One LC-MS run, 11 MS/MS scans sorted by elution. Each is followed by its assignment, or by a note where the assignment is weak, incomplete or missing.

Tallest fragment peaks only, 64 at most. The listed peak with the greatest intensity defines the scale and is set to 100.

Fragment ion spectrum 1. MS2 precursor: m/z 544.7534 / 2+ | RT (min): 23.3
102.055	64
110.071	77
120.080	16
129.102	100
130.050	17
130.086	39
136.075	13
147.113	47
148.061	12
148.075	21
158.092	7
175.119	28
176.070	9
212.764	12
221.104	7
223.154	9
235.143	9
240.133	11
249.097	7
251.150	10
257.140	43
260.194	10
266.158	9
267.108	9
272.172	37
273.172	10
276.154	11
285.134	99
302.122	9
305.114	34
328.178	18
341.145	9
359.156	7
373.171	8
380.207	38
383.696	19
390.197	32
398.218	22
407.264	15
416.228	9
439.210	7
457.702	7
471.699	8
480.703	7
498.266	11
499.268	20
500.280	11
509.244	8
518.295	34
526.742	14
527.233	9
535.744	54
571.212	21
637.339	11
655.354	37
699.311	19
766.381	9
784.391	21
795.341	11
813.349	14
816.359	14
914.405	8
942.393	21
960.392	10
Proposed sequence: [Formyl]-FEEHKNEK
Confidence: very likely, 90%
Alternatives: -
Formula: C47H69N13O17
Calculated monoisotopic mass: 1087.4934 Da
Precursor error: -1.1 ppm
Order not fixed by the main ion series: none
Peak annotations: 147.113 y1; 276.154 y2; 390.197 y3; 518.295 y4; 655.354 y5; 328.178 y5^2; 784.391 y6; 176.070 b1; 305.114 b2; 571.212 b4; 699.311 b5; 813.349 b6; 942.393 b7; 471.699 b7^2; 129.102 y1-H2O; 130.086 y1-NH3; 373.171 y3-NH3; 500.280 y4-H2O; 637.339 y5-H2O; 766.381 y6-H2O; 383.696 y6-H2O^2; 795.341 b6-H2O; 148.075 a1; 535.744 precursor-H2O^2; 249.097 internal-EH-H2O; 266.158 internal-HK; 267.108 internal-EH; 509.244 internal-EHKN; 102.055 Imm-E; 110.071 Imm-H; 120.080 Imm-F

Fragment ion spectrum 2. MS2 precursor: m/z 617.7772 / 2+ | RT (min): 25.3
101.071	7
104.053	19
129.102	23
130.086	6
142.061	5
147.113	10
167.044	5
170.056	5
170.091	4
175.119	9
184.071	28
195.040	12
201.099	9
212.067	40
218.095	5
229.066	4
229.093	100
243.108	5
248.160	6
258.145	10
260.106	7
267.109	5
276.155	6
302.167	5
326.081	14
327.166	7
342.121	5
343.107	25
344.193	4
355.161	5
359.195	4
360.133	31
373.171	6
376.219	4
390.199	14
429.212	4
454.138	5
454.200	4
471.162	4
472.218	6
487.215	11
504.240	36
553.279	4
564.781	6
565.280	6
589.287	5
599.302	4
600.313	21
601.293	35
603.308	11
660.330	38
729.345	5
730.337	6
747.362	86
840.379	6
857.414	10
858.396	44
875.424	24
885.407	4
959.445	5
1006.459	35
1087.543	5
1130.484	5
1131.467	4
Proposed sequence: NNMQSGVNNT[Formyl]K
Confidence: very likely, 90%
Alternatives: -
Formula: C47H79N17O20S
Calculated monoisotopic mass: 1233.5408 Da
Precursor error: -0.8 ppm
Order not fixed by the main ion series: none
Peak annotations: 147.113 y1; 276.155 y2; 390.199 y3; 504.240 y4; 603.308 y5; 660.330 y6; 747.362 y7; 875.424 y8; 1006.459 y9; 229.093 b2; 360.133 b3; 129.102 y1-H2O; 130.086 y1-NH3; 258.145 y2-H2O; 373.171 y3-NH3; 487.215 y4-NH3; 729.345 y7-H2O; 730.337 y7-NH3; 857.414 y8-H2O; 858.396 y8-NH3; 429.212 y8-H2O^2; 212.067 b2-NH3; 342.121 b3-H2O; 343.107 b3-NH3; 471.162 b4-NH3; 201.099 a2; 260.106 internal-MQ; 101.071 Imm-Q; 104.053 Imm-M

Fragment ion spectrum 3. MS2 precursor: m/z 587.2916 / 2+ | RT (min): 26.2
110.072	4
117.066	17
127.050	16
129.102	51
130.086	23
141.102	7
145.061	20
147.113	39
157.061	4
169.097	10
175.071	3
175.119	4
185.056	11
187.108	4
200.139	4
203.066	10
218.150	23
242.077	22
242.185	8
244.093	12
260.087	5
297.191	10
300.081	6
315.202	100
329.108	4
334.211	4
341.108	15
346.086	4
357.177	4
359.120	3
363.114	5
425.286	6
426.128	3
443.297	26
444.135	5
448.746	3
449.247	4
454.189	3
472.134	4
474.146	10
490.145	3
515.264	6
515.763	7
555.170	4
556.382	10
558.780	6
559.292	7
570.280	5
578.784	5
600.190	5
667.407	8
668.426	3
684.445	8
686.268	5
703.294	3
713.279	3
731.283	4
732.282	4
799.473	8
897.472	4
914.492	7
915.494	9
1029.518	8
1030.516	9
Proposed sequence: GSDS[Formyl]DQLKPAK
Confidence: very likely, 90%
Alternatives: -
Formula: C48H80N14O20
Calculated monoisotopic mass: 1172.5673 Da
Precursor error: +1.1 ppm
Order not fixed by the main ion series: none
Peak annotations: 147.113 y1; 218.150 y2; 315.202 y3; 443.297 y4; 556.382 y5; 684.445 y6; 799.473 y7; 914.492 y8; 1029.518 y9; 515.264 y9^2; 558.780 y10^2; 145.061 b2; 260.087 b3; 490.145 b5; 731.283 b7; 129.102 y1-H2O; 130.086 y1-NH3; 200.139 y2-H2O; 297.191 y3-H2O; 425.286 y4-H2O; 667.407 y6-NH3; 334.211 y6-NH3^2; 897.472 y8-NH3; 448.746 y8-H2O^2; 127.050 b2-H2O; 242.077 b3-H2O; 472.134 b5-H2O; 600.190 b6-H2O; 713.279 b7-H2O; 117.066 a2; 141.102 internal-PA-CO; 169.097 internal-PA; 175.071 internal-SD-CO; 185.056 internal-SD-H2O; 203.066 internal-SD; 242.185 internal-LK; 244.093 internal-DQ; 341.108 internal-S[Formyl]DQ-H2O; 346.086 internal-DS[Formyl]D; 357.177 internal-DQL; 359.120 internal-S[Formyl]DQ; 474.146 internal-DS[Formyl]DQ; 515.763 y9^2+i; 1030.516 y9+i

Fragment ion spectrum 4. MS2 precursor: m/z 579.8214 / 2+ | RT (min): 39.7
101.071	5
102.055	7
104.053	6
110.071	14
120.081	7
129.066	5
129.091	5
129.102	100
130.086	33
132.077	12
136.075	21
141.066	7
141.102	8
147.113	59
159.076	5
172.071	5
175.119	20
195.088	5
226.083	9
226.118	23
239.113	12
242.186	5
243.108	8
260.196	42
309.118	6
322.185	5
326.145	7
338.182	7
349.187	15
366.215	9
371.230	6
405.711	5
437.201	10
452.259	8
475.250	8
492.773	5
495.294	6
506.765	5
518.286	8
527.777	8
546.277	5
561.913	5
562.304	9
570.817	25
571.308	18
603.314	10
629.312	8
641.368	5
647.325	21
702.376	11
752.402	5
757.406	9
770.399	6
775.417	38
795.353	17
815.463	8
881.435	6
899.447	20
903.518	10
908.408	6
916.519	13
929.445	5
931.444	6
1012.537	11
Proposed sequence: none found

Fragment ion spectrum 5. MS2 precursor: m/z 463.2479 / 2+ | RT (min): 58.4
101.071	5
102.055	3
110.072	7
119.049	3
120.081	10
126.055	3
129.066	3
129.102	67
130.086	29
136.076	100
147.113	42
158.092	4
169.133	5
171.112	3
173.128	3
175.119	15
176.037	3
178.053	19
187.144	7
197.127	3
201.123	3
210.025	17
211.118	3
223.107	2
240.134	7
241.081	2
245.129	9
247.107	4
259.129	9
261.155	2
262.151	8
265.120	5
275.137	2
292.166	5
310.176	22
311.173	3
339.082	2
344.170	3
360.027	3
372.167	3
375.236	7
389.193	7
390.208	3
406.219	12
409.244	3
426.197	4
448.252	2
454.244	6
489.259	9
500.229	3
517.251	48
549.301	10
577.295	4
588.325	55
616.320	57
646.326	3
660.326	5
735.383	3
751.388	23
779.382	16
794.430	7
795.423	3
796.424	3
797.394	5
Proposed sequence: [Formyl]-RGFQVYK
Confidence: likely, 75%
Alternatives: -
Peak annotations: 147.113 y1; 310.176 y2; 409.244 y3; 389.193 b3; 517.251 b4; 259.129 b4^2; 616.320 b5; 779.382 b6; 129.102 y1-H2O; 130.086 y1-NH3; 292.166 y2-H2O; 372.167 b3-NH3; 500.229 b4-NH3; 489.259 a4; 588.325 a5; 751.388 a6; 454.244 precursor-H2O^2; 101.071 Imm-Q; 120.081 Imm-F; 136.076 Imm-Y

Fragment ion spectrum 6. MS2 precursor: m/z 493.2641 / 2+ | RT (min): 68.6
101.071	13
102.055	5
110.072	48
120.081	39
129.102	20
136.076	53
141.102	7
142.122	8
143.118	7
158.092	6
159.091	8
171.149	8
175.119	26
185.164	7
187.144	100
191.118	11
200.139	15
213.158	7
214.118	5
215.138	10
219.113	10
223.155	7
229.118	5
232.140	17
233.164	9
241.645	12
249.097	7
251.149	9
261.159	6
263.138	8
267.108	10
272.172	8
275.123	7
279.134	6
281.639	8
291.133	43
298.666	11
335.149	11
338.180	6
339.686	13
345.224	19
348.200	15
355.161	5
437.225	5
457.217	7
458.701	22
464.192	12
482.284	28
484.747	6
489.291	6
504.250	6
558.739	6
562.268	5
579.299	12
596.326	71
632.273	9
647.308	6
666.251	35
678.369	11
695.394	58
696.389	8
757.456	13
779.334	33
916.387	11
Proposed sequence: [Formyl]-YVVNHLGR
Confidence: very likely, 85%
Alternatives: -
Formula: C44H68N14O12
Calculated monoisotopic mass: 984.5141 Da
Precursor error: -0.5 ppm
Order not fixed by the main ion series: Y1-V2
Peak annotations: 175.119 y1; 232.140 y2; 345.224 y3; 482.284 y4; 241.645 y4^2; 596.326 y5; 298.666 y5^2; 695.394 y6; 348.200 y6^2; 291.133 b2; 504.250 b4; 158.092 y1-NH3; 579.299 y5-NH3; 678.369 y6-NH3; 339.686 y6-NH3^2; 263.138 a2; 484.747 precursor-NH3^2; 214.118 internal-VN; 223.155 internal-HL-CO; 251.149 internal-HL; 110.072 Imm-H; 136.076 Imm-Y

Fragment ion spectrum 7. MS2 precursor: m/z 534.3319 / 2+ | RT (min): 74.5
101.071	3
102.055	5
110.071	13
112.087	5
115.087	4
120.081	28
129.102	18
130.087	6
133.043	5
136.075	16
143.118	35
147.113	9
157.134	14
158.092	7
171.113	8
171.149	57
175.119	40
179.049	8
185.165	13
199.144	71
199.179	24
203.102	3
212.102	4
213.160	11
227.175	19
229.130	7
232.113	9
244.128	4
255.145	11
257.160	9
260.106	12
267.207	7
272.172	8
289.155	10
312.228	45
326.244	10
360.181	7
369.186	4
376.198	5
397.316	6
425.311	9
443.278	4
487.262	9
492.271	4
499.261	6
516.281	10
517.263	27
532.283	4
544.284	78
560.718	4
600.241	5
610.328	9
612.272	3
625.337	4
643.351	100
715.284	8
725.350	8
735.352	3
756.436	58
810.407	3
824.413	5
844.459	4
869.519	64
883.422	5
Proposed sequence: VVLLVGTNPR
Confidence: near certain, 99%
Alternatives: -
Formula: C48H86N14O13
Calculated monoisotopic mass: 1066.6499 Da
Precursor error: -0.6 ppm
Order not fixed by the main ion series: T7-N8
Peak annotations: 175.119 y1; 272.172 y2; 487.262 y4; 544.284 y5; 643.351 y6; 756.436 y7; 869.519 y8; 199.144 b2; 312.228 b3; 425.311 b4; 158.092 y1-NH3; 255.145 y2-NH3; 369.186 y3-NH3; 625.337 y6-H2O; 171.149 a2; 397.316 a4; 185.165 internal-VL-CO; 199.179 internal-LL-CO; 212.102 internal-NP; 213.160 internal-VL; 227.175 internal-LL; 326.244 internal-VLL; 112.087 Imm-R-NH3

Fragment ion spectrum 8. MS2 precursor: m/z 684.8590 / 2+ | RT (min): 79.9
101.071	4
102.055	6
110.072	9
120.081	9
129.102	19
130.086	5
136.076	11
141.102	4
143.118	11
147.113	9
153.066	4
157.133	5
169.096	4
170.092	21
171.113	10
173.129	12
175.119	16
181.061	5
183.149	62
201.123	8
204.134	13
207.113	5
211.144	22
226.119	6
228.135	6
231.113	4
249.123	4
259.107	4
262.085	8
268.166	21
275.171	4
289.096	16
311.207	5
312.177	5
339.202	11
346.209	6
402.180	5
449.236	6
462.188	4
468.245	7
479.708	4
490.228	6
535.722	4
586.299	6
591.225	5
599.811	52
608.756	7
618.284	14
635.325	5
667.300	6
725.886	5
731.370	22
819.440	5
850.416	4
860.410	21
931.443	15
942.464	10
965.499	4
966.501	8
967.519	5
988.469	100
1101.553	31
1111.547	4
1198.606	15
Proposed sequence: VAPLGAELQES[Formyl]AR
Confidence: very likely, 85%
Alternatives: -
Formula: C58H97N17O21
Calculated monoisotopic mass: 1367.7045 Da
Precursor error: -0.8 ppm
Order not fixed by the main ion series: E10-A12
Peak annotations: 175.119 y1; 490.228 y4; 618.284 y5; 731.370 y6; 860.410 y7; 931.443 y8; 988.469 y9; 1101.553 y10; 1198.606 y11; 599.811 y11^2; 635.325 y12^2; 171.113 b2; 268.166 b3; 143.118 a2; 141.102 internal-AP-CO; 169.096 internal-AP; 183.149 internal-PL-CO; 211.144 internal-PL; 339.202 internal-APLG; 468.245 internal-PLGAE; 101.071 Imm-Q; 102.055 Imm-E

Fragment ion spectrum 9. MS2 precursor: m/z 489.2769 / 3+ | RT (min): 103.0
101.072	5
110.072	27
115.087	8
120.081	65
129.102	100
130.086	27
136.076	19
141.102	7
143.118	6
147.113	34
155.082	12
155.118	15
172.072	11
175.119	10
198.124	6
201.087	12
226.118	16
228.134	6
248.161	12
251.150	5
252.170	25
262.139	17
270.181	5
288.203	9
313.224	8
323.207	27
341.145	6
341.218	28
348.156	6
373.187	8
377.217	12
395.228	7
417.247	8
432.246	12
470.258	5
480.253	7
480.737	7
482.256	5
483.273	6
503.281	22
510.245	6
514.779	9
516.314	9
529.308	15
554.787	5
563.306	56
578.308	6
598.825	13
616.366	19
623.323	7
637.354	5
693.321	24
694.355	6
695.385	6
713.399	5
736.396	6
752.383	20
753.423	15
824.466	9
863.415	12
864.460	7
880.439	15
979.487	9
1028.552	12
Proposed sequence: [Formyl]-IKAPGFAHLAGLDK
Confidence: likely, 80%
Alternatives: -
Peak annotations: 147.113 y1; 262.139 y2; 432.246 y4; 503.281 y5; 616.366 y6; 753.423 y7; 377.217 y7^2; 824.466 y8; 1028.552 y10; 514.779 y10^2; 563.306 y11^2; 598.825 y12^2; 270.181 b2; 341.218 b3; 713.399 b7; 129.102 y1-H2O; 130.086 y1-NH3; 736.396 y7-NH3; 554.787 y11-NH3^2; 252.170 b2-H2O; 323.207 b3-H2O; 695.385 b7-H2O; 313.224 a3; 483.273 precursor-H2O^3; 155.082 internal-PG; 226.118 internal-APG; 251.150 internal-HL; 373.187 internal-APGF; 510.245 internal-PGFAH; 110.072 Imm-H; 120.081 Imm-F

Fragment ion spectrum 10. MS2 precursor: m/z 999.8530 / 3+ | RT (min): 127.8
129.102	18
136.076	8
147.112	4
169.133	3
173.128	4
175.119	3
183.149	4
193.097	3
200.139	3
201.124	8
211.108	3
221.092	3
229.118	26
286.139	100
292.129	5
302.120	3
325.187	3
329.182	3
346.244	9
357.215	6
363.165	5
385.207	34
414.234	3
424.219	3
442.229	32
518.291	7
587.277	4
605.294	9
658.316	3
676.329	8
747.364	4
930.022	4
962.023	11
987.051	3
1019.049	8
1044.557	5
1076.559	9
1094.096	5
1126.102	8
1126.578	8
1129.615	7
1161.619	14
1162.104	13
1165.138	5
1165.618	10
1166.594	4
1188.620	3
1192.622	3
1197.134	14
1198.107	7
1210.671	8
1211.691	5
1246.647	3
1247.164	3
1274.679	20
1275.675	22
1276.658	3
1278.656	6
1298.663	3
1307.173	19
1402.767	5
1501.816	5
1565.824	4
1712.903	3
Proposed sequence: [Formyl]-SLGVGYAAVDNPIFYKPNTAM[Oxidation]LLGDAKK
Confidence: likely, 75%
Alternatives: S[Formyl]LGVGYAAVDNPIFYKPNTAM[Oxidation]LLGDAKK, long shot, 10%
The fragments leave the site open.
Peak annotations (best match): 147.112 y1; 346.244 y3; 518.291 y5; 1274.679 y12; 1402.767 y13; 1565.824 y14; 1712.903 y15; 962.023 y17^2; 1019.049 y18^2; 1076.559 y19^2; 1126.102 y20^2; 1161.619 y21^2; 1197.134 y22^2; 1278.656 y23^2; 1307.173 y24^2; 229.118 b2; 286.139 b3; 385.207 b4; 442.229 b5; 605.294 b6; 676.329 b7; 747.364 b8; 129.102 y1-H2O; 1210.671 y12-CH4SO; 930.022 y17-CH4SO^2; 987.051 y18-CH4SO^2; 1044.557 y19-CH4SO^2; 1094.096 y20-CH4SO^2; 1129.615 y21-CH4SO^2; 1188.620 y22-NH3^2; 1298.663 y24-NH3^2; 211.108 b2-H2O; 424.219 b5-H2O; 587.277 b6-H2O; 658.316 b7-H2O; 201.124 a2; 357.215 a4; 414.234 a5; 193.097 internal-GY-CO; 200.139 internal-AK; 221.092 internal-GY; 292.129 internal-GYA; 325.187 internal-NPI; 363.165 internal-GYAA; 136.076 Imm-Y; 1275.675 y12+i

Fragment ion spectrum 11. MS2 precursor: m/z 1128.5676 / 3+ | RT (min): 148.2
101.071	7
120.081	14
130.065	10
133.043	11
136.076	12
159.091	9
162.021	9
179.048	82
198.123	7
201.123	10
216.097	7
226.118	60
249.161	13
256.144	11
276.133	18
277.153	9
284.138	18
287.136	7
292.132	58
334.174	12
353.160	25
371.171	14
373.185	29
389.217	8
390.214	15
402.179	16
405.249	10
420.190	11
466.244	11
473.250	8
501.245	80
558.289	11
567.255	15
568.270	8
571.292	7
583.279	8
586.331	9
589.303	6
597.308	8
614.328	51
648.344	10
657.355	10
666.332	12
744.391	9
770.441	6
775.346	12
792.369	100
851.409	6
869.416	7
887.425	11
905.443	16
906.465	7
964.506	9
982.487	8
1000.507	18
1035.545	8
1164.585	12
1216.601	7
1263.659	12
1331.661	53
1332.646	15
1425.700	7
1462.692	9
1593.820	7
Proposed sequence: YLGVSSPFLAEVLSEPWSLSTSQIPQFQIC[Carbamidomethyl]
Confidence: very likely, 90%
Alternatives: -
Formula: C156H235N35O47S
Calculated monoisotopic mass: 3382.6795 Da
Precursor error: +0.4 ppm
Order not fixed by the main ion series: Y1-L2, V4-F8, L13-Q23, P25-Q26
Peak annotations: 179.048 y1; 292.132 y2; 420.190 y3; 567.255 y4; 792.369 y6; 905.443 y7; 277.153 b2; 334.174 b3; 851.409 b8; 964.506 b9; 1035.545 b10; 1164.585 b11; 1263.659 b12; 402.179 y3-H2O; 775.346 y6-NH3; 589.303 b6-H2O; 249.161 a2; 353.160 internal-PWS-H2O; 371.171 internal-PWS; 373.185 internal-PQF; 389.217 internal-FQI; 501.245 internal-PQFQ; 558.289 internal-PFLAE; 614.328 internal-PQFQI; 657.355 internal-PFLAEV; 101.071 Imm-Q; 120.081 Imm-F; 133.043 Imm-C(cam); 136.076 Imm-Y; 159.091 Imm-W

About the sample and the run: Material from Mus musculus was analysed. Conditions of this sample: genotype: wild type; material: heart; extract: integral membrane fraction (carbonate-extracted); time: adult. Proteins were subjected to digestion with trypsin.